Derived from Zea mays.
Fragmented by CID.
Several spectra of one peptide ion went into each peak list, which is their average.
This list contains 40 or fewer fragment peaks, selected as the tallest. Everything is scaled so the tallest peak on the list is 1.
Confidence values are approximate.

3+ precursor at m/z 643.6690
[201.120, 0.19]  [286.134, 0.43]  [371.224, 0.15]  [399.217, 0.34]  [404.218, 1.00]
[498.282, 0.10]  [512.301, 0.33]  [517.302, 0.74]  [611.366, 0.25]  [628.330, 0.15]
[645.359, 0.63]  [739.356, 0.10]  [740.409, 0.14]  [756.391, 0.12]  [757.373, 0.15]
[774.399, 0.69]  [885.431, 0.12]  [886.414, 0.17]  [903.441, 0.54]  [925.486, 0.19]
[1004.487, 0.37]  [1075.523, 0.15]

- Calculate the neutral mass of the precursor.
  The value is 1927.985 Da, the product of (m/z − 1.00728) and 3.

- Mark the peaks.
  [(201.120, "a2"), (286.134, "b3"), (371.224, "a4"), (399.217, "b4"), (404.218, "y4"), (512.301, "b5"), (517.302, "y5"), (611.366, "b6"), (628.330, "y6-NH3"), (645.359, "y6"), (740.409, "b7"), (756.391, "y7-H2O"), (757.373, "y7-NH3"), (774.399, "y7"), (885.431, "y8-H2O"), (886.414, "y8-NH3"), (903.441, "y8"), (925.486, "b9"), (1004.487, "y9"), (1075.523, "y10")]

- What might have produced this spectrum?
  DLGLLVENATEEQLGTAR, probability 0.99

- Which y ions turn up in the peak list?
  y4, y5, y6, y7, y8, y9 and y10.

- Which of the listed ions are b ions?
  b3, b4, b5, b6, b7 and b9.

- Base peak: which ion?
  The signal at m/z 404.218 is annotated y4: the last 4 residues (GTAR), charge 1+.